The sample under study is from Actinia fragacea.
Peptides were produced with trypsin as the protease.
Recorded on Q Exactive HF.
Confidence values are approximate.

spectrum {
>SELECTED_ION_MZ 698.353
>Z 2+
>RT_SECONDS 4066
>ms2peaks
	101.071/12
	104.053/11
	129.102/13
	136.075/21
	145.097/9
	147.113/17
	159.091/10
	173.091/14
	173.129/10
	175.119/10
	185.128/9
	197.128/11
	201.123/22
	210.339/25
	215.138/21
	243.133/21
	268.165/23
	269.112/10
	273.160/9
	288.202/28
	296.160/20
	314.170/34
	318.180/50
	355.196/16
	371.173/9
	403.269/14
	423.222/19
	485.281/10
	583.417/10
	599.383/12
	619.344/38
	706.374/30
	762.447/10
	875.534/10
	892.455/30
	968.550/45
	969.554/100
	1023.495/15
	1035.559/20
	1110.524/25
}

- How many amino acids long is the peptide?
  A total of 12 residues.

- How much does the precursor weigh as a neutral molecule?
  1394.691 Da, where the mass equals 2 times (m/z − 1.00728).

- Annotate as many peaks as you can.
  y5 619.34
y7 892.46
y6 706.37
y9 1110.52
b3-H2O 268.17
y3 423.22
y1 147.11
b4-H2O 355.20
y8 1023.50
b2 173.09
y1-H2O 129.10
immonium M 104.05
immonium W 159.09
int WSP 371.17
a2 145.10

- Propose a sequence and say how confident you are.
  ATLSMWSPVFEK
Probability correct: 0.99